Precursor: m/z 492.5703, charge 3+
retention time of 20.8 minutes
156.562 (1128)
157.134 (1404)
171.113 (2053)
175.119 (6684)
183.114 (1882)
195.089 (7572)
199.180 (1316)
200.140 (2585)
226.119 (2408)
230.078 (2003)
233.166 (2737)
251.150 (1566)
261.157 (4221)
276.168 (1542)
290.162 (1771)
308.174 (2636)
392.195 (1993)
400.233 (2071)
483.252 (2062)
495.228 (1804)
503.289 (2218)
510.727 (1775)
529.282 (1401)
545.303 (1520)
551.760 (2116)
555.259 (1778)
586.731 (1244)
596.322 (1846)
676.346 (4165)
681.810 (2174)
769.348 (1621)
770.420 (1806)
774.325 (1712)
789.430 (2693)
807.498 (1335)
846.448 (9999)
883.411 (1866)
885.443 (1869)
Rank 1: LNDIHNVDYMNK [high]
Mods: none
Elemental formula: C63H98N18O21S
Calculated monoisotopic mass: 1474.6875 Da
Mass error: +1.1 ppm
Intensity explained: 19%
Bond coverage: 7 of 11
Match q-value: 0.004
Order not fixed by the main ion series: N2-I4, V7-D8, N11-K12
Identified fragments:
156.562 (1128) ?
157.134 (1404) ?
171.113 (2053) ?
175.119 (6684) ?
183.114 (1882) ?
195.089 (7572) ?
199.180 (1316) ?
200.140 (2585) a2
226.119 (2408) ?
230.078 (2003) ?
233.166 (2737) ?
251.150 (1566) ?
261.157 (4221) y2
276.168 (1542) ?
290.162 (1771) ?
308.174 (2636) ?
392.195 (1993) y3
400.233 (2071) ?
483.252 (2062) ?
495.228 (1804) ?
503.289 (2218) ?
510.727 (1775) y8^2
529.282 (1401) ?
545.303 (1520) ?
551.760 (2116) ?
555.259 (1778) y4
586.731 (1244) ?
596.322 (1846) ?
676.346 (4165) ?
681.810 (2174) y11^2
769.348 (1621) y6
770.420 (1806) ?
774.325 (1712) ?
789.430 (2693) ?
807.498 (1335) ?
846.448 (9999) ?
883.411 (1866) y7
885.443 (1869) ?

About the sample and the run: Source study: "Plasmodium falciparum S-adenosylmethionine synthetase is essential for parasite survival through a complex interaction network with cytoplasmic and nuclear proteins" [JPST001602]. The proteins underwent trypsin digestion. The fragmentation method was HCD.